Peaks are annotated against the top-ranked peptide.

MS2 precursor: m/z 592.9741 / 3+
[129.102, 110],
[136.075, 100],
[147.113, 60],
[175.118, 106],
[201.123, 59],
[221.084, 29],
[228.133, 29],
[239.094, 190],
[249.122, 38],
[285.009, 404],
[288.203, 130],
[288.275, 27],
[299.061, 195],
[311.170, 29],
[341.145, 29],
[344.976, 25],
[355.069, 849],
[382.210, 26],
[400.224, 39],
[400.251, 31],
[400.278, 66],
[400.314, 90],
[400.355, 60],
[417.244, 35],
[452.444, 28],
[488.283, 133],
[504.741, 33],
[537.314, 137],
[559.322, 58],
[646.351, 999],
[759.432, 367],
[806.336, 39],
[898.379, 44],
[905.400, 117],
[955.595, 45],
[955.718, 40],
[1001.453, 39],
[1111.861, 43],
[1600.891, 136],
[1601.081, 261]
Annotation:
y1 +R	175.118
y2 +L	288.203
y3 +E	417.244
y4 +A	488.283
y5 +A	559.322
y6 +S	646.351
y7 +I	759.432
b8	905.400
b9-NH3	1001.453
ID: VFDKEDNGLISAAELR [very strong, 99%]
Modified residues: none; Source protein: Essential myosin light chain (Q26572); Residues: 91-106

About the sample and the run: Sample origin: Schistosoma mansoni. Recorded for this sample: material: esophageal fragment of adult worm; time: adult, 45 days after mouse infection. The digesting enzyme was trypsin. Mass spectrometer used: Q Exactive HF.